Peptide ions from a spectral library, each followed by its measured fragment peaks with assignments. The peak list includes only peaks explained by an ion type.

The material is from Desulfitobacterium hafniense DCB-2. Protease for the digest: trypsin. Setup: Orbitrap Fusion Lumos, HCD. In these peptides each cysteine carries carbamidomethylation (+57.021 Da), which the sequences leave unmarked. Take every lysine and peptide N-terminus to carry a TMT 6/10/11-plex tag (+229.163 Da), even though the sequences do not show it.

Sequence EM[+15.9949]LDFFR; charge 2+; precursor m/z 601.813
[120.082, 34] imm(F)
[158.094, 9] y1-17
[175.120, 29] y1
[230.172, 19] intact tag
[305.164, 13] y2-17
[322.190, 4] y2
[331.221, 17] a1
[359.216, 13] b1
[442.254, 8] b2-64
[452.233, 4] y3-17
[469.260, 55] y3
[506.253, 4] b2
[555.339, 7] b3-64
[569.813, 100] p-64(2+)
[584.288, 5] y4
[670.367, 70] b4-64
[697.373, 5] y5
[734.366, 10] b4
[780.410, 14] y6-64
[817.436, 18] b5-64
Chance of being right: 99%

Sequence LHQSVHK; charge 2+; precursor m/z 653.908
[110.072, 20] imm(H)
[230.172, 100] intact tag
[315.261, 11] a1
[343.257, 33] b1
[376.279, 39] y1
[480.317, 30] b2
[513.339, 45] y2
[608.374, 14] b3
[695.407, 19] b4
[699.440, 16] y4
[794.475, 12] b5
[964.561, 26] y6
Chance of being right: 99%

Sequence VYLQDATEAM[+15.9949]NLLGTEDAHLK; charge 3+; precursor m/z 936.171
[110.072, 19] imm(H)
[230.172, 71] intact tag
[231.099, 11] int. TE
[262.087, 14] int. M[+15.9949]N
[301.246, 17] a1
[313.715, 14] y3(2+)
[329.241, 30] b1
[333.125, 11] int. AM[+15.9949]N
[376.279, 90] y1
[489.364, 78] y2
[492.306, 50] b2
[605.391, 52] b3
[626.424, 44] y3
[697.461, 39] y4
[733.450, 54] b4
[812.488, 19] y5
[848.478, 100] b5
[919.515, 62] b6
[941.532, 13] y6
[1002.553, 25] b7-18
[1020.563, 45] b7
[1042.580, 14] y7
[1081.593, 10] y8-18
[1099.602, 56] y8
[1131.596, 15] b8-18
[1149.607, 55] b8
[1212.686, 32] y9
[1220.644, 34] b9
Chance of being right: 99%

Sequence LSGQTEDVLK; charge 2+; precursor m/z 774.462
[230.172, 100] intact tag
[315.262, 24] a1
[343.257, 26] b1
[346.127, 5] int. TED
[376.279, 40] y1
[430.290, 16] b2
[487.312, 9] b3
[489.364, 25] y2
[587.376, 11] a4
[588.433, 32] y3
[615.371, 18] b4
[688.424, 5] a5
[703.461, 12] y4
[716.419, 9] b5
[765.456, 6] p-18(2+)
[832.504, 8] y5
[845.462, 13] b6
[933.552, 14] y6
[942.480, 5] b7-18
[960.490, 84] b7
[1031.564, 6] a8
[1059.559, 27] b8
[1118.633, 9] y8
[1172.644, 16] b9
[1205.665, 22] y9
Chance of being right: 99%